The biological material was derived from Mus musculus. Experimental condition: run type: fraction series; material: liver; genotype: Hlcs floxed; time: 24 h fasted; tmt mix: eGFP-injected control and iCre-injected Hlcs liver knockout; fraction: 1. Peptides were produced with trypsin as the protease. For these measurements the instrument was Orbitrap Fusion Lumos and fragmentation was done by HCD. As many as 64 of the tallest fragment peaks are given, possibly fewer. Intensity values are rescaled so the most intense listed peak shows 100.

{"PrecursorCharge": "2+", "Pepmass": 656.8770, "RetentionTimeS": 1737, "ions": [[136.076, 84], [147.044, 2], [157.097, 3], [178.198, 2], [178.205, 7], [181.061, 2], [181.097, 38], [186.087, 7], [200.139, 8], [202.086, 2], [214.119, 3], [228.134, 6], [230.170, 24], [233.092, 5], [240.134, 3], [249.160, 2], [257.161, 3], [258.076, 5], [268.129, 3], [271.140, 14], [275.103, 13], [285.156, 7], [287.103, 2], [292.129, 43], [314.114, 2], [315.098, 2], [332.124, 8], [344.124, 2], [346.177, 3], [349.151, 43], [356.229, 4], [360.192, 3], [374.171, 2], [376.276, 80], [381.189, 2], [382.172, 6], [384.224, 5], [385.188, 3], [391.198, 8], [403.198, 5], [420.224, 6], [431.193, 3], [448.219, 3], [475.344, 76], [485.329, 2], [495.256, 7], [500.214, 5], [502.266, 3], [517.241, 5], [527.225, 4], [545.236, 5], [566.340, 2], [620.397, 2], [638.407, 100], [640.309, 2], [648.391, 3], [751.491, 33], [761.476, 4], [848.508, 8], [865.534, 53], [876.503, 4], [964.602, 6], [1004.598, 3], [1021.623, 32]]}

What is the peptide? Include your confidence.
YQGVNLYVK[TMT6plex]
Posterior probability: 0.99
Could also be: none found

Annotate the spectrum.
376.276 y(1)+ +K[TMT6plex] | 475.344 y(2)+ +V | 638.407 y(3)+ +Y | 751.491 y(4)+ +L | 865.534 y(5)+ +N | 964.602 y(6)+ +V | 1021.623 y(7)+ +G | 292.129 b(2)+ +YQ | 349.151 b(3)+ +G | 448.219 b(4)+ +V | 620.397 y(3)-H2O+ | 848.508 y(5)-NH3+ | 1004.598 y(7)-NH3+ | 275.103 b(2)-NH3+ | 332.124 b(3)-NH3+ | 431.193 b(4)-NH3+ | 545.236 b(5)-NH3+ | 420.224 a(4)+ | 157.097 GV internal | 186.087 QG internal | 200.139 NL-CO internal | 214.119 VN internal | 228.134 NL internal | 271.140 GVN internal | 285.156 QGV internal | 384.224 GVNL internal | 391.198 NLY internal | 136.076 Y immonium | 230.170 cleaved tag

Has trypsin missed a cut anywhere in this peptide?
Missed cleavages: none.

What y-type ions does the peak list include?
y1, y2, y3, y4, y5, y6 and y7.

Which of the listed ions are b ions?
b2, b3 and b4.